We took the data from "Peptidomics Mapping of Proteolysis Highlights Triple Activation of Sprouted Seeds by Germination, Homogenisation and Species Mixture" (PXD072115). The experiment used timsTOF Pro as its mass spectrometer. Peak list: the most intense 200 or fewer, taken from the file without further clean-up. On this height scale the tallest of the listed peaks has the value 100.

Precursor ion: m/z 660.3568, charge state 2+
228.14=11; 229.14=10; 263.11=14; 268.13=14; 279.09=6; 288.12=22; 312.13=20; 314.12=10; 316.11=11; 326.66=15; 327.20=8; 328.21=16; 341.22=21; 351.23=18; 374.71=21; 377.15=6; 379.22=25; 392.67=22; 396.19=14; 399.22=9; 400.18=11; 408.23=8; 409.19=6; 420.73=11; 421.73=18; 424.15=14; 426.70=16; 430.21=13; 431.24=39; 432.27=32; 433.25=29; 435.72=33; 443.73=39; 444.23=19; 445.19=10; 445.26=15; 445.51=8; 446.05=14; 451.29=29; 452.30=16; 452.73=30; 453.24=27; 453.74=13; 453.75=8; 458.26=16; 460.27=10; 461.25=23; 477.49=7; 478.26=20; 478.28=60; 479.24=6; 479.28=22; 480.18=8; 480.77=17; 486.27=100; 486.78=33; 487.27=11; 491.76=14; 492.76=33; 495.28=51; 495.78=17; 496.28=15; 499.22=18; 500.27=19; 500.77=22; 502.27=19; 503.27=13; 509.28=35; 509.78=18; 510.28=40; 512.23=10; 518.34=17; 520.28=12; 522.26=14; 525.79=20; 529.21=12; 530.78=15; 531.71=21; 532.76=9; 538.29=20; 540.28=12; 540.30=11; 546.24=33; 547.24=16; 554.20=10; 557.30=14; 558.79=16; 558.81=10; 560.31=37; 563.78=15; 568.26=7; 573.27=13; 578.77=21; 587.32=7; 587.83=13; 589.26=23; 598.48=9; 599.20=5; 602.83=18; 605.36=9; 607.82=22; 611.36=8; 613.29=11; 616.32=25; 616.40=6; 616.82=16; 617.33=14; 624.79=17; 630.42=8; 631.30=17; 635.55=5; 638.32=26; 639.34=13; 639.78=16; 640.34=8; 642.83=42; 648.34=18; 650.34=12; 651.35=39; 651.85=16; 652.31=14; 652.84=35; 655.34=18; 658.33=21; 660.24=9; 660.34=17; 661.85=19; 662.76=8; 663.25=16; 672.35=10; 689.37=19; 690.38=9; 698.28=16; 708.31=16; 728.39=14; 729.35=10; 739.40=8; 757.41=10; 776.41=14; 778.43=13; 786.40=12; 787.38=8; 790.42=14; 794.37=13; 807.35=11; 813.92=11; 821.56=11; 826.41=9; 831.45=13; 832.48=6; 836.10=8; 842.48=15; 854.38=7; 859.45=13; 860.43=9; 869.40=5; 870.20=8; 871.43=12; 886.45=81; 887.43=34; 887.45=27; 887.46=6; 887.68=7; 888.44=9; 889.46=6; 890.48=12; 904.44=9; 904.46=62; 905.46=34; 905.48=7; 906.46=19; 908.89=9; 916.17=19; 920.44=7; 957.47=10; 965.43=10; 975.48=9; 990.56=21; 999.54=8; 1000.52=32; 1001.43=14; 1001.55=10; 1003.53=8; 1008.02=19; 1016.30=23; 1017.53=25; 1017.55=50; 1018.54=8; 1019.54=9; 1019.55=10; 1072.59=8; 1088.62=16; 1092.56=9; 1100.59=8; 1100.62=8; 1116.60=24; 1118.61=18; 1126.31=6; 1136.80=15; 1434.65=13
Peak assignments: [(1092.56, "y11"), (228.14, "b2"), (341.22, "b3"), (478.28, "b4"), (689.37, "b6"), (904.46, "b9"), (452.73, "b9++"), (1017.55, "b10"), (509.28, "b10++"), (1116.60, "b11"), (558.81, "b11++"), (399.22, "y4-NH3"), (500.27, "y5-NH3"), (557.30, "y6-NH3"), (538.29, "y11-NH3++"), (587.32, "y12-H2O++"), (460.27, "b4-H2O"), (461.25, "b4-NH3"), (672.35, "b6-NH3"), (728.39, "b7-H2O"), (729.35, "b7-NH3"), (886.45, "b9-H2O"), (887.43, "b9-NH3"), (443.73, "b9-H2O++"), (999.54, "b10-H2O"), (1000.52, "b10-NH3"), (500.77, "b10-NH3++"), (1088.62, "a11"), (651.35, "prec-H2O++"), (540.28, "int(PNGGTI)"), (444.23, "b9-H2O++ isotope"), (453.24, "b9++ isotope"), (453.74, "b9++ 2nd isotope"), (479.28, "b4 isotope"), (509.78, "b10++ isotope"), (651.85, "prec-H2O++ isotope"), (887.46, "b9-H2O isotope"), (905.46, "b9 isotope"), (906.46, "b9 2nd isotope")]
Peptide candidates:
1) QVLHPNGGTIVNA	confident, 99%
Calculated monoisotopic mass: 1318.6993 Da | Matched intensity: 27% | Backbone bonds with an ion: 7 of 12 | Observed mass: 1318.699 Da | Stretches of unproven order: Q1-V2, P5-N6, G7-T9, N12-A13